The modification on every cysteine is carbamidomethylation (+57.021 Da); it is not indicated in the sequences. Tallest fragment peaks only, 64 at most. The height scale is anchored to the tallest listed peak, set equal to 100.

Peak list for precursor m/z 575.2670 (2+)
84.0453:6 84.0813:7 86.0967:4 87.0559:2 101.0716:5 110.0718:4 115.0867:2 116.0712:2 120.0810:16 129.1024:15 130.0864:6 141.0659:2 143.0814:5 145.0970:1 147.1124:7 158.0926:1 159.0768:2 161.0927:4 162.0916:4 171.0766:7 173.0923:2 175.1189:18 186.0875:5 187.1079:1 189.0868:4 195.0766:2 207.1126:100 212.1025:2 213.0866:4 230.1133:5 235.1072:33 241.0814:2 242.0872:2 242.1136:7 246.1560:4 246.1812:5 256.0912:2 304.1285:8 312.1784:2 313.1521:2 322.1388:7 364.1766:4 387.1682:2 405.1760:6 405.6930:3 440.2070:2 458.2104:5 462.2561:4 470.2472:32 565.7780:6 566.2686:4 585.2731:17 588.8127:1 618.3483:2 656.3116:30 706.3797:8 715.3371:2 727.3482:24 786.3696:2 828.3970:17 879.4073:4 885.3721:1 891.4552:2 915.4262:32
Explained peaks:
| m/z | ion |
|---|---|
| 175.1189 | y1 +R |
| 312.1784 | y2 +H |
| 470.2472 | y4 +GT |
| 585.2731 | y5 +D |
| 656.3116 | y6 +A |
| 727.3482 | y7 +A |
| 364.1766 | y7++ |
| 828.3970 | y8 +T |
| 915.4262 | y9 +S |
| 235.1072 | b2 +SF |
| 322.1388 | b3 +S |
| 158.0926 | y1-NH3 |
| 405.6930 | y8-H2O++ |
| 304.1285 | b3-H2O |
| 405.1760 | b4-H2O |
| 207.1126 | a2 |
| 566.2686 | parent-H2O++ |
| 115.0867 | int(AA-CO) |
| 141.0659 | int(GT-H2O) |
| 143.0814 | int(AA) |
| 145.0970 | int(TA-CO) |
| 159.0768 | int(GT) |
| 161.0927 | int(ST-CO) |
| 171.0766 | int(ST-H2O) |
| 173.0923 | int(TA) |
| 189.0868 | int(ST) |
| 110.0718 | imm(H) |
| 120.0810 | imm(F) |
Proposed peptide: SFSTAADGTHR
Confidence in the match: 99%
Modifications: none
Molecular formula: C47H72N16O18
Calculated mass: 1148.5210 Da
Precursor mass error: -1.4 ppm
Share of listed intensity explained: 73%
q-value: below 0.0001
Measured neutral mass: 1148.519 Da

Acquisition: Taxonomy: Myxococcus xanthus DK 1622. Sample details: strain: DK1622 derivative. Enzymatic digestion was performed using trypsin. The mass spectrometer used for acquisition was Q Exactive.